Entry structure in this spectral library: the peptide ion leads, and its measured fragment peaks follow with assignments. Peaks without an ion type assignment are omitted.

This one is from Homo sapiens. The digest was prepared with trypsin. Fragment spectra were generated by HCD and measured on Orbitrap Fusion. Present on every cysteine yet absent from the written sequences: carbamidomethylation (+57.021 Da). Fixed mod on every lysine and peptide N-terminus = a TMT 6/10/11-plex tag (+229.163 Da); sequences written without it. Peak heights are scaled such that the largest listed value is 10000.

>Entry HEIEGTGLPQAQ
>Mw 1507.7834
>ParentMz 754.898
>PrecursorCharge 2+
#m/z,int,Ion
147.076,2771,y1
198.123,2321,int(PQ-CO)
200.103,405,y2-H2O
201.087,553,y2-NH3
216.098,274,int(GTG)
218.113,1825,y2
226.118,10000,int(PQ)
230.170,4331,cleaved tag
297.155,4092,int(PQA)
328.158,801,y3-H2O
329.146,471,y3-NH3
339.233,556,a1
346.170,351,y3
367.227,2554,b1
426.193,1166,y4-NH3
439.730,2096,b6-H2O 2+
443.224,3320,y4
448.736,282,b6 2+
468.237,1710,b7-H2O 2+
477.247,1256,b7 2+
496.270,4800,b2
581.359,583,a3
609.354,2798,b3
738.397,3115,b4
795.418,1390,b5
868.464,737,a6
896.464,1660,b6
925.496,627,a7
935.473,1562,b7-H2O
953.487,8130,b7
1038.576,4124,a8
1066.569,3589,b8
//
Assignment confidence: near certain